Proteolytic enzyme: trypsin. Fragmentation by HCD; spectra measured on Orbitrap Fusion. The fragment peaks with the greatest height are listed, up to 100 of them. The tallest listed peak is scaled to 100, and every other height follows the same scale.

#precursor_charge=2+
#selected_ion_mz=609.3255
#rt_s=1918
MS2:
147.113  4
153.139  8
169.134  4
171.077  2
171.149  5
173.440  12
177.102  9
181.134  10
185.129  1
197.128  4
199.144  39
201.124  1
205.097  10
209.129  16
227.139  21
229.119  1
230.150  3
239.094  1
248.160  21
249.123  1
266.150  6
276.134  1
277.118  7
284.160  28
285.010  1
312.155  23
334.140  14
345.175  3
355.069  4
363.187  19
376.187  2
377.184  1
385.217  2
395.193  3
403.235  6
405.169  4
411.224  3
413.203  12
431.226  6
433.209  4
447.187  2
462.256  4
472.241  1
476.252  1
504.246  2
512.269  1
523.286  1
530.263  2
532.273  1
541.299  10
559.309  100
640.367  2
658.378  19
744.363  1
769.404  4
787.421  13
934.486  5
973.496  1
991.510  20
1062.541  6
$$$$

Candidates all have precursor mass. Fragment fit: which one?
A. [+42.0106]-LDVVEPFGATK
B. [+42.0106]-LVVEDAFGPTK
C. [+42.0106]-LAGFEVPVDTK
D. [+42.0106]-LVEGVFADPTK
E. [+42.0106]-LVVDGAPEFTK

Answer: C, [+42.0106]-LAGFEVPVDTK. Series b and y, matched ions: 4 for A, 3 for B, 13 for C, 3 for D and 3 for E.

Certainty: 85%
Annotated peaks:
147.11	y1
248.16	y2
363.19	y3
462.26	y4
559.31	y5
658.38	y6
787.42	y7
934.49	y8
991.51	y9
1062.54	y10
227.14	b2
284.16	b3
431.23	b4
230.15	y2-H2O
345.18	y3-H2O
541.30	y5-H2O
640.37	y6-H2O
769.40	y7-H2O
973.50	y9-H2O
209.13	b2-H2O
266.15	b3-H2O
199.14	a2
403.24	a4
169.13	VP-CO internal
177.10	GF-CO internal
197.13	VP internal
201.12	EV-CO internal
205.10	GF internal
229.12	EV internal
249.12	FE-CO internal
276.13	AGF internal
277.12	FE internal
312.16	PVD internal
334.14	GFE internal
376.19	FEV internal
411.22	VPVD internal
413.20	PVDT internal
433.21	GFEV internal